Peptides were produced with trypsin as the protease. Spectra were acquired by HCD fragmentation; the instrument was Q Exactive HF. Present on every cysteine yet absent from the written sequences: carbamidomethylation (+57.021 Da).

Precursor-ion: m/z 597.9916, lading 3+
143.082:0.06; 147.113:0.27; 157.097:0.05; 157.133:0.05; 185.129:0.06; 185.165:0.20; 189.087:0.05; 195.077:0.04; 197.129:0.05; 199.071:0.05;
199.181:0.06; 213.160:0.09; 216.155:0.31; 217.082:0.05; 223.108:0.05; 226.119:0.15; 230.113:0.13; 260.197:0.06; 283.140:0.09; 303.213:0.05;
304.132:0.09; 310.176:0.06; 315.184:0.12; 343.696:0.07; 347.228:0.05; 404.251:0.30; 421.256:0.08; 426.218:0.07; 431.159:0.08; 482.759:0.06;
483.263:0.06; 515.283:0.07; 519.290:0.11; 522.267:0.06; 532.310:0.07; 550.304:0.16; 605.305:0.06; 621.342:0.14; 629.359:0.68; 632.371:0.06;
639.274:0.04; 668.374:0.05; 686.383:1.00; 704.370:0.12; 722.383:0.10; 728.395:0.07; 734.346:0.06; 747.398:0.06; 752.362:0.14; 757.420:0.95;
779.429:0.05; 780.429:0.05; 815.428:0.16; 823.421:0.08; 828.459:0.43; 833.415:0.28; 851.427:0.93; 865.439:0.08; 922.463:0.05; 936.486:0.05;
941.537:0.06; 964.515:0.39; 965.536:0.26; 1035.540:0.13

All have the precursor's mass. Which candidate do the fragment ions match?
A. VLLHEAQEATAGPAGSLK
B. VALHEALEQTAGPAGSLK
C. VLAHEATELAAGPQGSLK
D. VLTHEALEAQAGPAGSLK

Answer: C (VLAHEATELAAGPQGSLK). Matched ions (b and y): 8 for A, 10 for B, 22 for C and 11 for D.

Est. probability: 0.99
What each peak is: y7 686.383, y8 757.420, b8 851.427, y6 629.359, y9 828.459, b9 964.515, y4 404.251, b8-18 833.415, y1 147.113, a2 185.165, b5 550.304, internal PQ 226.119, b6 621.342, b10 1035.540, b7-18 704.370, y6^2 315.184, b7 722.383, internal GPQ 283.140, b2 213.160, b4 421.256, b8^2 426.218, y7^2 343.696, y5 532.310, y5-17 515.283, internal AA 143.082, internal LA 185.129, b9^2 isotope 483.263, y10 941.537, b9^2 482.759, y2 260.197, y3 347.228, y7-18 668.374, internal LA-28 157.133